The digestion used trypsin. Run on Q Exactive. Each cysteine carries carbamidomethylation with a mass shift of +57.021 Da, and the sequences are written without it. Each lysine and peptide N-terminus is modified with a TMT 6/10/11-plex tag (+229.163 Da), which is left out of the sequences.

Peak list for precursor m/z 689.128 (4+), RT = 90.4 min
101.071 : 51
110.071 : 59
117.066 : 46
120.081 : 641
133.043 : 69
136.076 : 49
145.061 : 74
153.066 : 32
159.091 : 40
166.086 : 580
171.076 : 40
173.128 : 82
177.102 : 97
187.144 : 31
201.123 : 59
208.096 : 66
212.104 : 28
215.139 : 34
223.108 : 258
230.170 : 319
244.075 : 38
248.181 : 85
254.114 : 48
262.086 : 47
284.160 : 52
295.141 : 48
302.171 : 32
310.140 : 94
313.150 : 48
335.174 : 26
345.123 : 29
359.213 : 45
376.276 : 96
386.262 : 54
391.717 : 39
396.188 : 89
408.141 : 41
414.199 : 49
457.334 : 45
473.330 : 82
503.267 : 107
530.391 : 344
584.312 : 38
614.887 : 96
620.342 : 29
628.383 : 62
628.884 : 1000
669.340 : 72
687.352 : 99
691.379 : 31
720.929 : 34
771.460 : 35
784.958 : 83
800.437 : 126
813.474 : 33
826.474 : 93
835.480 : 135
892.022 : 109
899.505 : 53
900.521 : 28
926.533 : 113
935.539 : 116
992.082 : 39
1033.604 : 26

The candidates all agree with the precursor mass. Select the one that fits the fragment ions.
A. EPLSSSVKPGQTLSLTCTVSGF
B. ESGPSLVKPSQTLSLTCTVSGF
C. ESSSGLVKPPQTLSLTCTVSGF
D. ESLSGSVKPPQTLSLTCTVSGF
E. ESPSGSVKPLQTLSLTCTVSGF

Option B, ESGPSLVKPSQTLSLTCTVSGF. The matched b and y ions number 10 for A, 15 for B, 10 for C, 10 for D and 11 for E.

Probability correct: 99%
What each peak is: imm(Q) = 101.07; internal-SG-CO = 117.07; imm(F) = 120.08; imm(C(cam)) = 133.04; internal-SG = 145.06; y(1) = 166.09; internal-SL-CO = 173.13; internal-TL-CO = 187.14; internal-SL = 201.12; internal-TL = 215.14; y(2) = 223.11; cleaved tag = 230.17; internal-TC-H2O = 244.08; internal-TC = 262.09; internal-TLS-H2O = 284.16; internal-PSQ-H2O = 295.14; internal-TLS = 302.17; y(3) = 310.14; internal-PSQ = 313.15; b(1) = 359.21; internal-PSQT = 414.20; internal-VK = 457.33; b(3) = 503.27; b(8)(2+) = 628.88; b(5)-H2O = 669.34; b(5) = 687.35; b(10)(2+) = 720.93; b(11)(2+) = 784.96; b(6) = 800.44; b(12)-H2O(2+) = 826.47; b(12)(2+) = 835.48; b(13)(2+) = 892.02; b(7) = 899.51; b(14)-H2O(2+) = 926.53; b(14)(2+) = 935.54; b(15)(2+) = 992.08; b(16)-H2O(2+) = 1033.60